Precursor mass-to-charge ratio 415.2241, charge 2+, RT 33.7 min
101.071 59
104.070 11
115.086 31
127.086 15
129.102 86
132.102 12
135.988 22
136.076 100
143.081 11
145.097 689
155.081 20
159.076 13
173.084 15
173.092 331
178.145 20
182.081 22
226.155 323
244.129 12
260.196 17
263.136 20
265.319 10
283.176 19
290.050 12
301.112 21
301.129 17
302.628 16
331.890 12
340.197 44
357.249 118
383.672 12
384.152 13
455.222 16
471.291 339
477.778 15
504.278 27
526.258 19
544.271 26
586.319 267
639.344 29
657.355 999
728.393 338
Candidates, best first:
  TAADGGPKL (prob. 0.99)
Bond coverage: 7 of 8
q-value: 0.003
Protein: Muskelin (MKLN1, Q9UL63)
Location: 378-386
Species: Homo sapiens
Measured neutral mass: 828.434 Da
Residues whose order the peaks leave open: none
Fragment assignments:
| m/z | ion |
|---|---|
| 115.086 | internal AA-CO |
| 132.102 | y1 |
| 143.081 | internal AA |
| 145.097 | a2 |
| 155.081 | b2-H2O |
| 173.092 | b2 |
| 226.155 | internal PK |
| 244.129 | b3 |
| 260.196 | y2 |
| 283.176 | internal GPK |
| 301.112 | internal ADGG |
| 340.197 | internal GGPK |
| 357.249 | y3 |
| 471.291 | y5 |
| 586.319 | y6 |
| 639.344 | y7-H2O |
| 657.355 | y7 |
| 728.393 | y8 |

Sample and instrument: Species: Homo sapiens. Conditions of this sample: strain: CD4.221 HLA-C*03:03 transfectant; material: B cell line cells; treatment: HIV-1 NL4-3 infection; extract: HLA class I-bound peptides (W6/32 immunoprecipitation). The analysis was done without digesting the sample with a protease. Spectra from Orbitrap Fusion Lumos.